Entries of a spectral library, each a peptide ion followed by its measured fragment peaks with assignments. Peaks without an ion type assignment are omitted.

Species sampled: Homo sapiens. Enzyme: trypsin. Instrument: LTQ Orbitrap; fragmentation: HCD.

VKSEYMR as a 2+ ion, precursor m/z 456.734
136.076 <1> Y immonium; 175.119 <6> y1
211.145 <2> b2-NH3; 217.083 <1> int(SE)
228.171 <5> b2; 289.134 <3> y2-NH3
306.161 <1> y2; 380.146 <3> int(SEY)
398.195 <2> y6-H2O²⁺; 398.689 <7> y6-NH3²⁺
407.201 <18> y6²⁺; 447.730 <3> p-H2O²⁺
452.197 <2> y3-NH3; 469.224 <8> y3
598.267 <8> y4; 667.287 <5> y5-H2O
685.298 <100> y5; 796.369 <1> y6-NH3
813.391 <11> y6
How sure: secure

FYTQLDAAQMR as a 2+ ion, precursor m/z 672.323
120.081 <38> F immonium; 136.076 <36> Y immonium
175.119 <45> y1; 283.146 <73> a2
311.143 <28> b2; 576.299 <57> y5
691.319 <86> y6; 804.408 <69> y7
932.468 <60> y8; 1033.516 <100> y9
How sure: secure

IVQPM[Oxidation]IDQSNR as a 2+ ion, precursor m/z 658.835
175.120 <7> y1; 185.166 <34> a2
213.161 <28> b2; 228.136 <8> int(VQ)
245.097 <6> int(PM[Oxidation]); 341.221 <16> b3
456.737 <12> y8-CH4SO²⁺; 488.734 <42> y8²⁺
504.258 <16> y4; 543.756 <28> y9-H2O²⁺
619.284 <19> y5; 732.364 <9> y6
912.461 <66> y8-CH4SO; 976.459 <100> y8
How sure: secure

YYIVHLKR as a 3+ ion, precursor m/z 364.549
110.072 <11> H immonium; 136.076 <100> Y immonium
175.119 <27> y1; 249.161 <18> int(YI-CO)
277.153 <8> int(YI); 277.183 <34> y4²⁺
299.139 <10> a2; 303.216 <6> y2
326.718 <21> y5²⁺; 416.300 <16> y3
553.360 <30> y4; 652.428 <26> y5
How sure: secure

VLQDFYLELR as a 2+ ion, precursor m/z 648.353
175.119 <40> y1; 185.165 <77> a2
213.159 <23> b2; 417.243 <27> y3
533.277 <34> y8-H2O²⁺; 840.467 <42> y6
955.494 <77> y7; 1083.547 <100> y8
How sure: secure

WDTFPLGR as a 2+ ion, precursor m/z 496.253
159.092 <58> W immonium; 442.279 <100> y4
589.350 <35> y5; 690.397 <73> y6
787.421 <21> y7-H2O; 805.425 <64> y7
How sure: secure